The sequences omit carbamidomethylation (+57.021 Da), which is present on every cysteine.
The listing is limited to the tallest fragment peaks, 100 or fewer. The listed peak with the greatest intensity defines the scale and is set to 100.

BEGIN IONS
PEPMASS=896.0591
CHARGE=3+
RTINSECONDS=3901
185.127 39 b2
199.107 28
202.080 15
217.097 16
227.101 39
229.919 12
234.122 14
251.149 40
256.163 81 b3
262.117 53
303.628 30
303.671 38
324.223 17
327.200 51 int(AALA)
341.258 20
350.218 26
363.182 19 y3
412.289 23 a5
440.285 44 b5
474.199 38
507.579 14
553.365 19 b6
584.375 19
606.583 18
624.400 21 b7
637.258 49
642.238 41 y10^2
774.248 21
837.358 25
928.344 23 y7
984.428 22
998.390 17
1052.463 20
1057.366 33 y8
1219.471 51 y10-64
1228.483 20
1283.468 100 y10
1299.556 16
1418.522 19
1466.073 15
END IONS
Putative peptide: LAALALASSENSSSTPEECEEM[Oxidation]SEK, 0.90
Modified residues: oxidation on M22; Formula: C107H176N28O48S2; Calculated mass: 2685.1633 Da; Precursor mass error: -2.9 ppm; Bond coverage: 9 of 24; Source protein: Nucleolar protein 56 (NOP56, O00567); Taxon: Homo sapiens; Order taken from the database: L1-A2, L4-A5, S8-T15, P16-E17, C19-M22, S23-K25

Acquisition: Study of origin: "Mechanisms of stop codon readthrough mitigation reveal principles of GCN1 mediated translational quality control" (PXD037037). Organisms in this study: Caenorhabditis elegans and Homo sapiens. Cleaved with trypsin. Fragment spectra were generated by HCD and measured on Q Exactive HF.